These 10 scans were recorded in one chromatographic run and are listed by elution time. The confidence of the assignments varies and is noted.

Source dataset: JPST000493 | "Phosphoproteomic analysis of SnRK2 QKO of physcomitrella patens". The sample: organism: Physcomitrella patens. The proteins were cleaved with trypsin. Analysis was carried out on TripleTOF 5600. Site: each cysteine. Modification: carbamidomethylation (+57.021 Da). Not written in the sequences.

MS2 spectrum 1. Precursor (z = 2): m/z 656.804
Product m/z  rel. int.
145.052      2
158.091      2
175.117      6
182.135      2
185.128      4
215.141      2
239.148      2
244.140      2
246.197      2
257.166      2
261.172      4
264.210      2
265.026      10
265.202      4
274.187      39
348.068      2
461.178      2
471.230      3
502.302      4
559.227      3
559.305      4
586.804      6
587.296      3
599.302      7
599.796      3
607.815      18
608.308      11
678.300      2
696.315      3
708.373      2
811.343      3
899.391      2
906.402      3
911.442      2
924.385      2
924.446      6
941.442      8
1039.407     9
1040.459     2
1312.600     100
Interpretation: RSS(ph)REDLDVR
Conf.: 0.85
Lower-ranked matches: RS(ph)SREDLDVR (0.15)
Localization is not certain.
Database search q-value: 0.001
Peaks accounted for under the best match: 175.12 y1, 274.19 y2, 502.30 y4, 244.14 b2, 924.39 b7, 1039.41 b8, 158.09 y1-NH3, 599.30 y5-H2O, 941.44 b8-H3PO4, 471.23 b8-H3PO4^2, 607.82 parent-H3PO4^2, 1312.60 parent

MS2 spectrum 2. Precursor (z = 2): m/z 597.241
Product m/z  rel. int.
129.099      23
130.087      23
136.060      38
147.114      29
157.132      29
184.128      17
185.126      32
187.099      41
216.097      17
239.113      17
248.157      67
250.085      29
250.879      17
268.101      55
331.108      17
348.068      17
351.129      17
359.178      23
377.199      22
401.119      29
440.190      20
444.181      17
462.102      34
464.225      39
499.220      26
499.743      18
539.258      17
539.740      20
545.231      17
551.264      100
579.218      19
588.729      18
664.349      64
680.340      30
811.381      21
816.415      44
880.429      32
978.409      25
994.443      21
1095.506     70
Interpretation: TNS(ph)M(ox)LSSETK
Conf.: 0.90
Lower-ranked matches: T(ph)NSM(ox)LSSETK (0.05)
Localization is not certain.
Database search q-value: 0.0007
Peaks accounted for under the best match: 147.11 y1, 248.16 y2, 377.20 y3, 464.23 y4, 551.26 y5, 664.35 y6, 811.38 y7, 216.10 b2, 130.09 y1-NH3, 994.44 y9-H3PO4, 545.23 b5-H3PO4, 579.22 b5-CH4SO, 588.73 parent-NH3^2

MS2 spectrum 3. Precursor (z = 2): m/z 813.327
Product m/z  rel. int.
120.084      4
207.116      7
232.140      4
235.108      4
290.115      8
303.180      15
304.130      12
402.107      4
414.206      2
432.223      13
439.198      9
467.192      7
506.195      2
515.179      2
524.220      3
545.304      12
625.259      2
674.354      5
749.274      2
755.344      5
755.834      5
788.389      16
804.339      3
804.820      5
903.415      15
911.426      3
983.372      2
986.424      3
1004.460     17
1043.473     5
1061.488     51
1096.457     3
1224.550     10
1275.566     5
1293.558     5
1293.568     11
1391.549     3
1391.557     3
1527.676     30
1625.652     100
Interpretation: SFS(ph)YGTDNELEAGR
Conf.: 0.99
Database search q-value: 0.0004
Peaks accounted for: 232.14 y2, 303.18 y3, 432.22 y4, 545.30 y5, 674.35 y6, 788.39 y7, 903.42 y8, 1004.46 y9, 1061.49 y10, 1224.55 y11, 1391.55 y12, 235.11 b2, 402.11 b3, 414.21 y4-H2O, 1043.47 y10-H2O, 1293.57 y12-H3PO4, 304.13 b3-H3PO4, 467.19 b4-H3PO4, 524.22 b5-H3PO4, 625.26 b6-H3PO4, 983.37 b9-H3PO4, 1096.46 b10-H3PO4, 207.12 a2, 804.82 parent-NH3^2, 1625.65 parent

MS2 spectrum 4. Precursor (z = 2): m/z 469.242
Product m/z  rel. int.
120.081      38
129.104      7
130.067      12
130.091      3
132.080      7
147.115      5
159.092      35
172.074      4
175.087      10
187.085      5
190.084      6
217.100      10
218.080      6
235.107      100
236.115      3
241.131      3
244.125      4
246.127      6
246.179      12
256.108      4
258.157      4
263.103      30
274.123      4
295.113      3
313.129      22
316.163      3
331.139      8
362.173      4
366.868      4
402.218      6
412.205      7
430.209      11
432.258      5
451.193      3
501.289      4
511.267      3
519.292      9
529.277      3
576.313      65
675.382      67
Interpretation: DFVGSWVK
Conf.: 0.99
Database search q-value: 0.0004
Peaks accounted for: 147.12 y1, 246.18 y2, 432.26 y3, 519.29 y4, 576.31 y5, 675.38 y6, 263.10 b2, 362.17 b3, 129.10 y1-H2O, 501.29 y4-H2O, 235.11 a2, 313.13 int. GSW-H2O, 331.14 int. GSW, 430.21 int. VGSW, 120.08 imm(F), 159.09 imm(W)

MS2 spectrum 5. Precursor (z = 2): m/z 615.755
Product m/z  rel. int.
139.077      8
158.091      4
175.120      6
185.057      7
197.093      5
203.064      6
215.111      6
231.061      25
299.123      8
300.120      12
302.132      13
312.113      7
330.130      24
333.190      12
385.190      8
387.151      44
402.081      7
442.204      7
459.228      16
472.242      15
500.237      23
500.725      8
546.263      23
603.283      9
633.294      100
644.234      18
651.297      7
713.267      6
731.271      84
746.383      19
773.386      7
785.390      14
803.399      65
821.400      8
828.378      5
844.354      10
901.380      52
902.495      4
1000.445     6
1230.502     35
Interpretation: DDVGISSGS(ph)GTR
Conf.: 0.90
Peaks accounted for: 175.12 y1, 333.19 y3, 644.23 y6, 731.27 y7, 844.35 y8, 901.38 y9, 1000.45 y10, 500.73 y10^2, 231.06 b2, 330.13 b3, 387.15 b4, 500.24 b5, 158.09 y1-NH3, 459.23 y5-H3PO4, 546.26 y6-H3PO4, 633.29 y7-H3PO4, 713.27 y7-H2O, 746.38 y8-H3PO4, 803.40 y9-H3PO4, 203.06 a2, 302.13 a3, 472.24 a5, 1230.50 parent

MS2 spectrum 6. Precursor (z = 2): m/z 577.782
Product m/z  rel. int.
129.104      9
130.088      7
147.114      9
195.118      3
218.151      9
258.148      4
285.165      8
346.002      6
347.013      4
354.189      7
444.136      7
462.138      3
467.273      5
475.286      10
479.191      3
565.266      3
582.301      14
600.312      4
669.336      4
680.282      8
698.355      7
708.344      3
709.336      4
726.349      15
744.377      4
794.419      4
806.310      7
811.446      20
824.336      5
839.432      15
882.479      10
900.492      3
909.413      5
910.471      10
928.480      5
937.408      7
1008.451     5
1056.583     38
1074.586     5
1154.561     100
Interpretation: RQS(ph)LDSGLAK
Conf.: 0.99
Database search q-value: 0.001
Peaks accounted for: 147.11 y1, 218.15 y2, 475.29 y5, 285.17 b2, 680.28 b5, 824.34 b7, 937.41 b8, 1008.45 b9, 129.10 y1-H2O, 130.09 y1-NH3, 900.49 y9-H3PO4, 354.19 b3-H3PO4, 467.27 b4-H3PO4, 582.30 b5-H3PO4, 669.34 b6-H3PO4, 726.35 b7-H3PO4, 806.31 b7-H2O, 839.43 b8-H3PO4, 910.47 b9-H3PO4, 1154.56 parent, 258.15 int. SGL

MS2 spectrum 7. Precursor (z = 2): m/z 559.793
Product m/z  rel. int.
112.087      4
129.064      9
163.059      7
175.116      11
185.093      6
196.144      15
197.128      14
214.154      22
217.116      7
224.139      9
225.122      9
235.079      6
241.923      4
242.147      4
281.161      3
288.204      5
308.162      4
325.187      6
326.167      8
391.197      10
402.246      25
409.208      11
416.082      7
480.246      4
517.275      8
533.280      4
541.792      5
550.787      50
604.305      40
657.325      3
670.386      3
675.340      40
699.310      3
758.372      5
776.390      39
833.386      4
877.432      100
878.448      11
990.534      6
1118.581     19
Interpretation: QITTASDNLR
Conf.: 0.99
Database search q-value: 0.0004
Peaks accounted for: 175.12 y1, 288.20 y2, 402.25 y3, 517.28 y4, 604.31 y5, 675.34 y6, 776.39 y7, 877.43 y8, 990.53 y9, 242.15 b2, 657.33 y6-H2O, 758.37 y7-H2O, 224.14 b2-H2O, 225.12 b2-NH3, 325.19 b3-H2O, 326.17 b3-NH3, 214.15 a2, 550.79 parent-H2O^2, 1118.58 parent, 112.09 imm(R-NH3)

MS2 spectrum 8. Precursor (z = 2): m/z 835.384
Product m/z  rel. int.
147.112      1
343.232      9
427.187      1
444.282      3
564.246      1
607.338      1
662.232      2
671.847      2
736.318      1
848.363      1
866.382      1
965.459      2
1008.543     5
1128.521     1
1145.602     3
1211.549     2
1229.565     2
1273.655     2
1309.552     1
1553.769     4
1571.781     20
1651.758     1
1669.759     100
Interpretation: TQS(ph)GAHGSSAVYTPVK
Conf.: 0.80
Lower-ranked matches: T(ph)QSGAHGSSAVYTPVK (0.20)
Localization is not certain.
Peaks accounted for under the best match: 147.11 y1, 343.23 y3, 444.28 y4, 607.34 y5, 1008.54 y10, 1145.60 y11, 1273.66 y13, 662.23 b6, 671.85 y14-H3PO4^2, 427.19 b5-H3PO4, 564.25 b6-H3PO4, 866.38 b10-H3PO4, 965.46 b11-H3PO4, 1128.52 b12-H3PO4, 1229.57 b13-H3PO4, 1669.76 parent

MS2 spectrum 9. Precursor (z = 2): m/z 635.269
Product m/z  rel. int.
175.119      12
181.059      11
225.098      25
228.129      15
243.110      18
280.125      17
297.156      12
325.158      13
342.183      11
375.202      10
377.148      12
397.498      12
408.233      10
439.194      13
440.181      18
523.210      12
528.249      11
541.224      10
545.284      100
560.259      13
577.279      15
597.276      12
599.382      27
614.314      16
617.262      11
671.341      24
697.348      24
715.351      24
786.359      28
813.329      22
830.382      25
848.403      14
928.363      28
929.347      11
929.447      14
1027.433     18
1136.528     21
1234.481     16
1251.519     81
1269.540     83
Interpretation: QNVDTS(ph)PCLR
Conf.: 0.99
Peaks accounted for: 175.12 y1, 545.28 y4, 813.33 y6, 928.36 y7, 1027.43 y8, 243.11 b2, 342.18 b3, 614.31 y5-H3PO4, 715.35 y6-H3PO4, 830.38 y7-H3PO4, 929.45 y8-H3PO4, 225.10 b2-H2O, 439.19 b4-H2O, 440.18 b4-NH3, 541.22 b5-NH3, 1269.54 parent

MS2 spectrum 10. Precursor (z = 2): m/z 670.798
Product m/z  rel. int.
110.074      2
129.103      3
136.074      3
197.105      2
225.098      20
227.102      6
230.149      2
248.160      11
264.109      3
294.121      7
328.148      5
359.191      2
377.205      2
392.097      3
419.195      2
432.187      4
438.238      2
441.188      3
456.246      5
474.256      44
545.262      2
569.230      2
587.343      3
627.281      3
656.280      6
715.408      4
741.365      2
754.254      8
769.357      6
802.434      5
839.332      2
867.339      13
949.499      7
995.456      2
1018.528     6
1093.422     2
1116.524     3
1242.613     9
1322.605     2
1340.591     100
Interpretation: SHS(ph)FSGAIPETK
Conf.: 0.99
Peaks accounted for: 248.16 y2, 377.21 y3, 474.26 y4, 587.34 y5, 715.41 y7, 802.43 y8, 949.50 y9, 627.28 y11^2, 225.10 b2, 392.10 b3, 754.25 b7, 867.34 b8, 1093.42 b10, 129.10 y1-H2O, 230.15 y2-H2O, 359.19 y3-H2O, 456.25 y4-H2O, 1018.53 y10-H3PO4, 294.12 b3-H3PO4, 441.19 b4-H3PO4, 656.28 b7-H3PO4, 769.36 b8-H3PO4, 995.46 b10-H3PO4, 197.11 a2, 1340.59 parent, 227.10 int. PE, 328.15 int. PET, 110.07 imm(H)